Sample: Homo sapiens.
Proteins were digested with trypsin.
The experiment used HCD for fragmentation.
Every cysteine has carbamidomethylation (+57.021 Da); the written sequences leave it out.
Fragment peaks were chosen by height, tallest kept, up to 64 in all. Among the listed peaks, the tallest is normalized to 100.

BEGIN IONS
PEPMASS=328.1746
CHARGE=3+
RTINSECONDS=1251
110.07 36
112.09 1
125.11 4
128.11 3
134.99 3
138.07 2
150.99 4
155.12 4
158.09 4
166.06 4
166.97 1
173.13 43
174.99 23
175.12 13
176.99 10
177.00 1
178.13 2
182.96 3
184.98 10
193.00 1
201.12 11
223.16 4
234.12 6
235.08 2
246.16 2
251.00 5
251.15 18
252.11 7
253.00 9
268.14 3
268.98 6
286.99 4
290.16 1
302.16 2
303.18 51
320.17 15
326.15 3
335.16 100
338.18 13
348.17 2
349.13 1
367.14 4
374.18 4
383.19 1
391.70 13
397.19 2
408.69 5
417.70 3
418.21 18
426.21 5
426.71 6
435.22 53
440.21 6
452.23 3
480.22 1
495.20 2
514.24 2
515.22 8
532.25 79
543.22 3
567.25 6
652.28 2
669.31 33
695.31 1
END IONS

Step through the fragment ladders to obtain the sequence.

At charge 3+, a precursor m/z of 328.1746 gives a neutral mass of 981.502 Da.

y-ion series, C-terminus onward, starting at 19.018 (water plus a proton):
y1 175.12: +156.10 = R
y2 246.16: +71.04 = A
y3 303.18: +57.02 = G
y4 418.21: +115.03 = D
y5 532.25: +114.04 = N
y6 669.31: +137.06 = H
Subtracting the last y ion from MH+: 313.20 = an unread stretch

These singly charged ions give only part of the sequence: (313.20 Da)HNDGAR.

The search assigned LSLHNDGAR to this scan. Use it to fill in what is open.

Gap 313.20 -> LSL (313.200)
The whole peptide comes to 981.499 Da, against 981.502 measured.

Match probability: 99%
Annotation:
y6++: 335.16
y5+: 532.25
y8++: 435.22
y3+: 303.18
a2+: 173.13
Imm-H: 110.07
y6+: 669.31
y4+: 418.21
int. LH: 251.15
int. SLH-H2O: 320.17
y7++: 391.70
int. SLH: 338.18
y1+: 175.12
b2+: 201.12
y5-NH3+: 515.22
int. HN: 252.11
y8-NH3++: 426.71
y8-H2O++: 426.21
int. HND: 367.14
int. LH-CO: 223.16
y1-NH3+: 158.09
y6-H2O++: 326.15
int. SLHN: 452.23
y6-NH3+: 652.28
y2+: 246.16
y5-H2O+: 514.24
int. LHND: 480.22
y7-NH3++: 383.19
Imm-R-NH3: 112.09